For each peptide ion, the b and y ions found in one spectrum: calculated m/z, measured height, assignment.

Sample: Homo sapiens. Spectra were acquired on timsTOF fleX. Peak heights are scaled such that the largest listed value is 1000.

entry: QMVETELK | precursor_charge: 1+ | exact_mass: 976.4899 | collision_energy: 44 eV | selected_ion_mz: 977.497
# mz  rel_int  ion
260.106  430  b2
389.239  200  y3
488.217  540  b4
490.287  650  y4
589.265  730  b5
619.330  440  y5
718.308  1000  b6
718.398  90  y6
831.392  580  b7
$$$$

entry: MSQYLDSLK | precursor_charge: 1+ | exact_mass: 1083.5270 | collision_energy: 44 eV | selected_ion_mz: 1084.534
# mz  rel_int  ion
347.229  774  y3
462.256  643  y4
510.202  667  b4
575.340  440  y5
623.286  107  b5
738.313  714  b6
738.403  738  y6
825.345  631  b7
866.462  1000  y7
938.429  714  b8
$$$$

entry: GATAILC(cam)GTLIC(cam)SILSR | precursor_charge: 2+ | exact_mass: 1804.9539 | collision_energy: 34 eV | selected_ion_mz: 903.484
# mz  rel_int  ion
262.151  1000  y2
375.235  553  y3
527.319  667  b6
575.351  605  y5
687.349  412  b7
735.382  175  y6
744.371  675  b8
845.419  377  b9
848.466  790  y7
1062.598  421  y9
1279.650  570  y11
1392.734  79  y12
$$$$